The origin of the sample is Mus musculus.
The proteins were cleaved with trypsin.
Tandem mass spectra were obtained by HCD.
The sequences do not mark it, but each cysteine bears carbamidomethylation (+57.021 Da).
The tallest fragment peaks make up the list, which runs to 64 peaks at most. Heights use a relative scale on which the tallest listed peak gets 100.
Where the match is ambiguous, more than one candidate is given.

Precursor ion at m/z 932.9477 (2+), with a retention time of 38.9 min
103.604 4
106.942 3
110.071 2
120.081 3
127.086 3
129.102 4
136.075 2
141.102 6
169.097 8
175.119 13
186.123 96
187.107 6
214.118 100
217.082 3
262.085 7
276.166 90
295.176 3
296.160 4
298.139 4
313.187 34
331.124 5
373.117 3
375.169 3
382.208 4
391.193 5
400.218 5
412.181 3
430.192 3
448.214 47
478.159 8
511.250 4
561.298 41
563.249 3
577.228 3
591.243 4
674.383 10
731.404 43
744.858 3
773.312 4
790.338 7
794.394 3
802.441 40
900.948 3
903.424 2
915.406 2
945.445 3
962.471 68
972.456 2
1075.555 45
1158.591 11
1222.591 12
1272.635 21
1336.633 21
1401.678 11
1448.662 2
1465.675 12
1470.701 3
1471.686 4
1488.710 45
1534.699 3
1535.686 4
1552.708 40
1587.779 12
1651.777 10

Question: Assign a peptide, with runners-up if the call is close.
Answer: NVVSENM[Oxidation]LCAGIIGDTR (confidence 99%)

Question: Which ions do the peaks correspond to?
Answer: {"169.097": "int(VS-H2O)", "175.119": "y1", "186.123": "a2", "187.107": "int(VS)", "214.118": "b2", "217.082": "int(SE)", "262.085": "int(NM[Oxidation])", "276.166": "y2", "295.176": "b3-H2O", "296.160": "b3-NH3", "313.187": "b3", "331.124": "int(SEN)", "375.169": "int(NM[Oxidation]L)", "382.208": "b4-H2O", "391.193": "y3", "400.218": "b4", "430.192": "int(VSEN)", "448.214": "y4", "478.159": "int(SENM[Oxidation])", "511.250": "b5-H2O", "561.298": "y5", "674.383": "y6", "731.404": "y7", "773.312": "b7-NH3", "790.338": "b7", "802.441": "y8", "900.948": "precursor-CH4SO^2", "903.424": "b8", "945.445": "y9-NH3", "962.471": "y9", "1075.555": "y10", "1158.591": "y11-CH4SO", "1222.591": "y11", "1272.635": "y12-CH4SO", "1336.633": "y12", "1401.678": "y13-CH4SO", "1448.662": "y13-NH3", "1465.675": "y13", "1488.710": "y14-CH4SO", "1534.699": "y14-H2O", "1535.686": "y14-NH3", "1552.708": "y14", "1587.779": "y15-CH4SO", "1651.777": "y15"}

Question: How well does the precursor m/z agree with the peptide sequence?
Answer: From the calculated m/z, 932.9482, an error of -0.6 ppm follows.

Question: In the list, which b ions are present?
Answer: b2, b3, b4, b7 and b8.